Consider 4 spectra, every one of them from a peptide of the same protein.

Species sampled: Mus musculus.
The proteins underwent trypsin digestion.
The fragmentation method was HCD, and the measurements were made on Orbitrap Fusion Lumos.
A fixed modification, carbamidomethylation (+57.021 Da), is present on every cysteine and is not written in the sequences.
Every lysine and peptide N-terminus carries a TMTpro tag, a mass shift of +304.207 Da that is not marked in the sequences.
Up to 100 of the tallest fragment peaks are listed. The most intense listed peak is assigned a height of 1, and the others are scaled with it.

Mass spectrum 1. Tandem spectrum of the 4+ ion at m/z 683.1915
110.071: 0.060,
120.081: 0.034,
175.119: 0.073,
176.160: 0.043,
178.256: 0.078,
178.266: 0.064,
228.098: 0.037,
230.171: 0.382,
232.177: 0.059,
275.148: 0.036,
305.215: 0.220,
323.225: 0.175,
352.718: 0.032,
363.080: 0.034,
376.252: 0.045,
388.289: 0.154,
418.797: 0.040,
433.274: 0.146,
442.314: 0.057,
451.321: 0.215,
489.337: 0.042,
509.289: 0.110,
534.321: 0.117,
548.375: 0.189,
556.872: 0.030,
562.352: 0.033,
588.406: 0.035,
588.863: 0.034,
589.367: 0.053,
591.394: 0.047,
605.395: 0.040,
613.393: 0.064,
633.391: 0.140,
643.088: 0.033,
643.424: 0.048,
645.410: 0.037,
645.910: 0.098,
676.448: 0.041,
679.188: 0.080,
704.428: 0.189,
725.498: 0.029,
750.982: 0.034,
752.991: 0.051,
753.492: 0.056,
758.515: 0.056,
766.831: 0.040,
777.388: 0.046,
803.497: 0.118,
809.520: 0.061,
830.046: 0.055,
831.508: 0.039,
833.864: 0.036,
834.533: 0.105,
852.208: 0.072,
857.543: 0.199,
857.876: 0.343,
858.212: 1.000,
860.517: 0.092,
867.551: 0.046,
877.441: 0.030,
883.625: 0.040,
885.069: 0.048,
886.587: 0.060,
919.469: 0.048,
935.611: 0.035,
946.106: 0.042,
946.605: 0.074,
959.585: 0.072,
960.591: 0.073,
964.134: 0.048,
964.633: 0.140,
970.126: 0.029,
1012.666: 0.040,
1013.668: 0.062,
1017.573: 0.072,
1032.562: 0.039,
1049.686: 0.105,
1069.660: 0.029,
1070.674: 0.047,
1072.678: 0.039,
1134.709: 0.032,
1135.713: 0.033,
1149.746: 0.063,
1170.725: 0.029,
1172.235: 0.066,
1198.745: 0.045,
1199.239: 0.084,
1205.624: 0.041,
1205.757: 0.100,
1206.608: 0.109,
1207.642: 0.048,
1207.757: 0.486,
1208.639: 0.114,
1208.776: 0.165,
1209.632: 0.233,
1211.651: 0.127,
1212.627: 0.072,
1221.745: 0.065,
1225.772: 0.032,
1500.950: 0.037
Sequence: QTVAVGVIKNVEKK
Match confidence: 99%
Lower-ranked matches: none close
Annotated peaks: 305.22 intact tag | 433.27 b1 | 442.31 y2++ | 451.32 y1 | 534.32 b2 | 605.40 a3 | 613.39 y5++ | 633.39 b3 | 643.09 y9+++ | 643.42 y9+++ 13C | 704.43 b4 | 752.99 b9++ | 753.49 b9++ 13C | 803.50 b5 | 860.52 b6 | 883.63 y2 | 959.59 b7 | 960.59 b7 13C | 964.13 y9++ | 1012.67 y3 | 1013.67 y10++ | 1072.68 b8 | 1207.76 y5-H2O | 1225.77 y5

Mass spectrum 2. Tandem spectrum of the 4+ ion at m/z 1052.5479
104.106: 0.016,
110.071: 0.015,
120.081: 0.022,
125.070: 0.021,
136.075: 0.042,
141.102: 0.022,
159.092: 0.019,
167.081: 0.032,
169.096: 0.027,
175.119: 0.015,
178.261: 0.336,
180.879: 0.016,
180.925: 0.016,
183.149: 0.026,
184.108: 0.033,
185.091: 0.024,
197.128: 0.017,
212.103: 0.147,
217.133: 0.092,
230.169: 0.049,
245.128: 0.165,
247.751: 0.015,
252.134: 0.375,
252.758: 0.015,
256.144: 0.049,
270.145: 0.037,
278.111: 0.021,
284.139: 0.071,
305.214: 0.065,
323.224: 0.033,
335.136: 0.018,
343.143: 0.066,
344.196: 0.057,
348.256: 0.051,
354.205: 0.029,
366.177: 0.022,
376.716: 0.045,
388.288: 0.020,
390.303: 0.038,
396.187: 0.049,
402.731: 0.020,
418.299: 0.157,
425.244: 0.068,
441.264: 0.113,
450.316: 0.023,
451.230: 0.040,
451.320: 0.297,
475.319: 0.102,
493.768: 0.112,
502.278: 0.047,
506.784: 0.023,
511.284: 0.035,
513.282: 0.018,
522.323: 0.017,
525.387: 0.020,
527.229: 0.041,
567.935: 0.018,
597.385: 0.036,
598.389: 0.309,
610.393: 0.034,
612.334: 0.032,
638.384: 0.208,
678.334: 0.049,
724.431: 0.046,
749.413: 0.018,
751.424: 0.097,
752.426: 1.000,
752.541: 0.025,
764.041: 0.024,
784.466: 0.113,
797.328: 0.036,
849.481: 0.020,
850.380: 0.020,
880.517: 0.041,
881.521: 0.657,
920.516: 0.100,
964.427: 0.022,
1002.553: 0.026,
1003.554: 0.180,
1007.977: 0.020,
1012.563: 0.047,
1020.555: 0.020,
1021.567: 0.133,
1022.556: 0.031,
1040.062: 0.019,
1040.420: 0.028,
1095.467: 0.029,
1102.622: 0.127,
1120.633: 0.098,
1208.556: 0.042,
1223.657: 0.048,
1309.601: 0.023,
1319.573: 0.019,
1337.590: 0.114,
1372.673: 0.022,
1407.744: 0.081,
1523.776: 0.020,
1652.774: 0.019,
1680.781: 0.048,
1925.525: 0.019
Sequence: IGYNPATVPFVPISGWHGDNMLEPSPNMPWFK
Match confidence: 99%
Lower-ranked matches: none close
Annotated peaks: 110.07 imm. H | 120.08 imm. F | 136.08 imm. Y | 141.10 internal PA-CO | 159.09 imm. W | 167.08 internal PS-H2O | 169.10 internal PA | 184.11 internal NP-CO | 185.09 internal PS | 197.13 internal VP | 212.10 internal NP | 217.13 internal PF-CO | 245.13 internal PF | 252.13 internal PAT-H2O | 256.14 internal PW-CO | 270.15 internal PAT | 284.14 internal PW | 305.21 intact tag | 335.14 internal GYN | 343.14 internal PNM | 344.20 internal VPF | 390.30 a1 | 396.19 internal PSPN | 418.30 b1 | 441.26 y4++ | 451.32 y1 | 475.32 b2 | 506.78 y5++ | 527.23 internal PSPNM | 598.39 y2 | 610.39 a3 | 612.33 y7++ | 638.38 b3 | 678.33 internal PISGWH | 724.43 a4 | 752.43 b4 | 784.47 y3 | 849.48 b5 | 881.52 y4 | 920.52 b6 | 1003.55 b7-H2O | 1012.56 y5 | 1021.57 b7 | 1102.62 b8-H2O | 1120.63 b8 | 1223.66 y7 | 1372.67 y21++ | 1407.74 y9

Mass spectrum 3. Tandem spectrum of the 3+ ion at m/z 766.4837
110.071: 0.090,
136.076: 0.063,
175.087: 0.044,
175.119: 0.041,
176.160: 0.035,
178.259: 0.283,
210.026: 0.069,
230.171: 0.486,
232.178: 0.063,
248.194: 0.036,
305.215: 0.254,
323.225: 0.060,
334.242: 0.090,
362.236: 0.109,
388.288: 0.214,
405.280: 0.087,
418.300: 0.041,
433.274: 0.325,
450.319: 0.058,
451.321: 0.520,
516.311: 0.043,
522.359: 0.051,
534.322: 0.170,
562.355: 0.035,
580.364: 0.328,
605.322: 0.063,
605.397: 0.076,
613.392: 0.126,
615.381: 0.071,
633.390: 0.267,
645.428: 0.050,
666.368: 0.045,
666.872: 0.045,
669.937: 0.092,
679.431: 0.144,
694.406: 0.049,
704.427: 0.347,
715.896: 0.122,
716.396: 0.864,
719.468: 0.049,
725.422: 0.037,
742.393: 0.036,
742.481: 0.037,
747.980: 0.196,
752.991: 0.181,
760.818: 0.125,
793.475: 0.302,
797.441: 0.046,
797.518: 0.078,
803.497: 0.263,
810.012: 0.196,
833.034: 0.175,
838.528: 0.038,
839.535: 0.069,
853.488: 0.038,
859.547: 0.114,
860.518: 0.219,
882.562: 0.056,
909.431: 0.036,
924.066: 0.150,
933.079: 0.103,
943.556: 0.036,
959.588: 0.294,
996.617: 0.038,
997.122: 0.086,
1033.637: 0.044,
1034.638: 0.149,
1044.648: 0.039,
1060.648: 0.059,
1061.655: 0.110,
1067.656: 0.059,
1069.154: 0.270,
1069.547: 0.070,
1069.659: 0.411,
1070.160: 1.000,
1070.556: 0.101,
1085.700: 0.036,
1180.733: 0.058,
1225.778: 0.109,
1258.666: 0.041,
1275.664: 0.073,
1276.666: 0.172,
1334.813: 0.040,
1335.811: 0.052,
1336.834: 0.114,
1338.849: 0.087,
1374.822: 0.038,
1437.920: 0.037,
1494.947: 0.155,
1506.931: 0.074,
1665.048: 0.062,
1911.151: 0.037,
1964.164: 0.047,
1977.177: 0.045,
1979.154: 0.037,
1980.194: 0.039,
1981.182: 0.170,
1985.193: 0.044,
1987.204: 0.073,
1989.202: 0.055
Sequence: QTVAVGVIKNVEK
Match confidence: 99%
Lower-ranked matches: none close
Annotated peaks: 305.22 intact tag | 405.28 a1 | 433.27 b1 | 451.32 y1 | 516.31 b2-H2O | 534.32 b2 | 562.36 y2-H2O | 580.36 y2 | 605.40 a3 | 613.39 y5++ | 615.38 b3-H2O | 633.39 b3 | 669.94 y6++ | 679.43 y3 | 704.43 b4 | 719.47 y7++ | 747.98 y8++ | 752.99 b9++ | 793.48 y4 | 797.52 y9++ | 803.50 b5 | 810.01 b10++ | 833.03 y10++ | 859.55 b11++ | 860.52 b6 | 882.56 y11++ | 924.07 b12++ | 959.59 b7 | 1225.78 y5 | 1437.92 y7 | 1494.95 y8 | 1665.05 y10

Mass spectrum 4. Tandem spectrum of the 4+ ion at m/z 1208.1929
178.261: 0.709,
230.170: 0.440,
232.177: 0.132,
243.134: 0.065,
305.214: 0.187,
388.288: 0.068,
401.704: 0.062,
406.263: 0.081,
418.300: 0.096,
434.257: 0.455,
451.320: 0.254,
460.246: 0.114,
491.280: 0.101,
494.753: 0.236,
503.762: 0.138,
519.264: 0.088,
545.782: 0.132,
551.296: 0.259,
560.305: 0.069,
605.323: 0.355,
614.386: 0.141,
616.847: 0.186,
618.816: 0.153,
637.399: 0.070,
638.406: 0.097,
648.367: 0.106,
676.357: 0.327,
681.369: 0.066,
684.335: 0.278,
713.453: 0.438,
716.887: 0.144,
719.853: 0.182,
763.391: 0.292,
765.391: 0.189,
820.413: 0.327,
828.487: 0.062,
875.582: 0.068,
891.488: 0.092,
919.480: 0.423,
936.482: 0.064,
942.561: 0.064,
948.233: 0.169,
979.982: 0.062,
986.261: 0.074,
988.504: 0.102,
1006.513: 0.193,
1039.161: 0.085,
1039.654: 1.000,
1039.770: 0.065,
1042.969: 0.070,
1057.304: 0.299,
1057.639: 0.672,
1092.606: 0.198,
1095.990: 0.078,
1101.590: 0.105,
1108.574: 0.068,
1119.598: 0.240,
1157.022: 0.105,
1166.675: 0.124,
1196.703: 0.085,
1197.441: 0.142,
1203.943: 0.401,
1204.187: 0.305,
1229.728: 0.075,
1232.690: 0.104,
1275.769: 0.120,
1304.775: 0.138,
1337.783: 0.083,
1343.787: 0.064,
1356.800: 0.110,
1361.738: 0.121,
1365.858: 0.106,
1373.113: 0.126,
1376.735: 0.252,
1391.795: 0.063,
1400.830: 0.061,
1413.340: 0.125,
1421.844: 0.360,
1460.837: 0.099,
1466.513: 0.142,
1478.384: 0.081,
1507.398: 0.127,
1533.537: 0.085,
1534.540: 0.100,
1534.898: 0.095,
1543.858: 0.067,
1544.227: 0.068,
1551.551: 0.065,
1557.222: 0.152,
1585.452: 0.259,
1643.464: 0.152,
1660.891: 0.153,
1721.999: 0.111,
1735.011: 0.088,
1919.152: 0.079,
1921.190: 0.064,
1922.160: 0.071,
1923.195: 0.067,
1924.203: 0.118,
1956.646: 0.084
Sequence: EGNASGVSLLEALDTILPPTRPTDKPLRLPLQDVYK
Match confidence: 99%
Lower-ranked matches: none close
Annotated peaks: 243.13 internal LE | 305.21 intact tag | 406.26 a1 | 434.26 b1 | 451.32 y1 | 491.28 b2 | 605.32 b3 | 614.39 y2 | 648.37 a4 | 676.36 b4 | 713.45 y3 | 763.39 b5 | 820.41 b6 | 828.49 y4 | 891.49 a7 | 919.48 b7 | 948.23 y19+++ | 988.50 b8-H2O | 1006.51 b8 | 1039.65 y12++ | 1057.30 y22+++ | 1057.64 y22+++ 13C | 1101.59 b9-H2O | 1119.60 b9 | 1157.02 y25+++ | 1166.68 y7 | 1203.94 parent-NH3++++ | 1204.19 parent-NH3++++ 13C | 1232.69 b10 | 1361.74 b11 | 1373.11 b33+++ | 1376.74 b24++ | 1413.34 y19-NH3++ | 1421.84 y19++ | 1478.38 y20++ | 1585.45 y22++ | 1735.01 y25++

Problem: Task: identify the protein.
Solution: Elongation factor 1-alpha 2 (Eef1a2, P62631).

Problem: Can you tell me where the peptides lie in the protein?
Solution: IGYNPATVPFVPISGWHGDNMLEPSPNMPWFK (181-212), EGNASGVSLLEALDTILPPTRPTDKPLRLPLQDVYK (220-255), QTVAVGVIKNVEK (431-443), QTVAVGVIKNVEKK (431-444).

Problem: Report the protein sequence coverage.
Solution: Residue count: 82 covered of 463 total (18%).